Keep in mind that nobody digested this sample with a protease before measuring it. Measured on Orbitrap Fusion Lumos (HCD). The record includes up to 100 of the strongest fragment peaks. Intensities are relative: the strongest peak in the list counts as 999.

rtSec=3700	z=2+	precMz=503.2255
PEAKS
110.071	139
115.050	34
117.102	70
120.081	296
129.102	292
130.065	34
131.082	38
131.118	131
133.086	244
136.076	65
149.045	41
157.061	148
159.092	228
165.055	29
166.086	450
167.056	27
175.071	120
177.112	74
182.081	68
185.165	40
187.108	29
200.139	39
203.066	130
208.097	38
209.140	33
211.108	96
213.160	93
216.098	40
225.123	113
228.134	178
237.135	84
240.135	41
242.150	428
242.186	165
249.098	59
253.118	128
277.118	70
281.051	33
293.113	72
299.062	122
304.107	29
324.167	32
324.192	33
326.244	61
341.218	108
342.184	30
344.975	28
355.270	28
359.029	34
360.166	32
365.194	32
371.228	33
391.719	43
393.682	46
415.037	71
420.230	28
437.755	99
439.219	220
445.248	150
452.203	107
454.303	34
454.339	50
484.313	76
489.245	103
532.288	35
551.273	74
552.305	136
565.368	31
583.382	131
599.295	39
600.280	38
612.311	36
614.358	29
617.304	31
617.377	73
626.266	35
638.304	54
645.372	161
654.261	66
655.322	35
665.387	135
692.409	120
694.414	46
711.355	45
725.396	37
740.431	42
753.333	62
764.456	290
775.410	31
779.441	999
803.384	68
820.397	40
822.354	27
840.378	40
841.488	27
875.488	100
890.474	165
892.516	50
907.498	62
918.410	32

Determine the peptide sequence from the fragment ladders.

The precursor has m/z 503.2255 and charge 2+, which gives a neutral mass of 1004.436 Da.

The y series is read from the C-terminus and starts from water plus a proton (19.018):
y1 166.086: +147.068 = F
y2 253.118: +87.032 = S
y4 489.245: +236.127 = a gap, perhaps H + V
y5 617.304: +128.059 = Q
y6 803.384: +186.080 = W
y7 918.410: +115.026 = D
How far from the last y ion to MH+? 87.03 = S

b ladder, read from the N-terminal end, beginning with a proton (1.007):
b2 203.066: +202.059 = a gap, perhaps A + M, or C + V, or D + S
b 654.261: +451.195 = a gap that this step does not resolve
b 753.333: +99.072 = V
What remains between the final b ion and the whole peptide (MH+, less water)? 234.10 = a gap, perhaps A + Y, or F + S, or H + P

Joining the ladders at b 654.261 and y 489.245: 137.05 = H

It matches SDWQHVSF, which is 1004.435 Da by calculation.

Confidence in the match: 99%
Annotated peaks:
110.071  H immonium
120.081  F immonium
159.092  W immonium
166.086  y1
175.071  a2
203.066  b2
253.118  y2
324.167  internal HVS
365.194  internal QHV
393.682  y6-NH3²⁺
452.203  internal WQH
489.245  y4
551.273  internal WQHV
599.295  y5-H2O
600.280  y5-NH3
617.304  y5
626.266  a5
654.261  b5
753.333  b6
803.384  y6
822.354  b7-H2O
918.410  y7
Probable second peptide in the scan: VQSGSRLLF, charge 2, m/z 503.79; its peaks: b2 228.134, y6 692.409, y7 779.441, b8 841.488, y8 907.498